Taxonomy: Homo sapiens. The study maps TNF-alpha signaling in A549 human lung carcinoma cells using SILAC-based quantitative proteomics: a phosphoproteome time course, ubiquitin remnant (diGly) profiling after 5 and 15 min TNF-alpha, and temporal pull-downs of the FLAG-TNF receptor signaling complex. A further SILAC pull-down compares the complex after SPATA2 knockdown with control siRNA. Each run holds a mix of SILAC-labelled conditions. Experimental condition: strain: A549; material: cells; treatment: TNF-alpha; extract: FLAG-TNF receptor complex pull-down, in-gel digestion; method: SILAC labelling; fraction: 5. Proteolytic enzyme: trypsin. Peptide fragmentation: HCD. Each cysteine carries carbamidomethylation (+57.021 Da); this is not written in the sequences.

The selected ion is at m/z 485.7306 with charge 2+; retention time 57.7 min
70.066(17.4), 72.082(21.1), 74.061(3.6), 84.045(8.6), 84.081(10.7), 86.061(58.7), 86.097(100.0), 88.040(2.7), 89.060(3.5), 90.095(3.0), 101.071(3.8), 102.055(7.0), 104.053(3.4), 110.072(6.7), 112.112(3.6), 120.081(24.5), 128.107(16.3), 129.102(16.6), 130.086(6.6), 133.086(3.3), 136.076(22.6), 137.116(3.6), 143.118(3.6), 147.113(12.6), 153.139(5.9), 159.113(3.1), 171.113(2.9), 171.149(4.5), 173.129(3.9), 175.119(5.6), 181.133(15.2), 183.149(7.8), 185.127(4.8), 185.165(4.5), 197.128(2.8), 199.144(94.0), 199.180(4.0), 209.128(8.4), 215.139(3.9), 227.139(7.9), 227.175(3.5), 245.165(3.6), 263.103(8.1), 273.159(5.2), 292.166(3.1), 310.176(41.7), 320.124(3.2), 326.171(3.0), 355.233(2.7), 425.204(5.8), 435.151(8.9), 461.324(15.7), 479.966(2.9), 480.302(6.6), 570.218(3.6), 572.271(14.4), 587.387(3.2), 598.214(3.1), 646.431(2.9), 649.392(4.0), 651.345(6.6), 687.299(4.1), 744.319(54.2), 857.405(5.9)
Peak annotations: y1 +K 147.11, y2 +Y 310.18, y3 +D 425.20, y4 +F 572.27, y5 +D 687.30, y6 +G 744.32, y7 +L 857.41, b2 +[+42.0106]-AL 227.14, y1-H2O 129.10, y1-NH3 130.09, y2-H2O 292.17, b2-H2O 209.13, a1 86.06, a2 199.14, internal LG-CO 143.12, internal LG 171.11, internal DF 263.10, internal GDF 320.12, internal GDFD 435.15, immonium K-NH3 84.08, immonium L/I 86.10, immonium D 88.04, immonium F 120.08, immonium Y 136.08
Best match: [+42.0106]-ALGDFDYK, 99%
Modified residues: acetylation on the N-terminus
Formula: C45H63N9O15
Intensity explained: 69%
Bond coverage: 7 of 7
Protein: Protein phosphatase 1A (PPM1A, P35813)
Location: 196-203
Observed mass: 969.447 Da
Order not shown by the fragments: none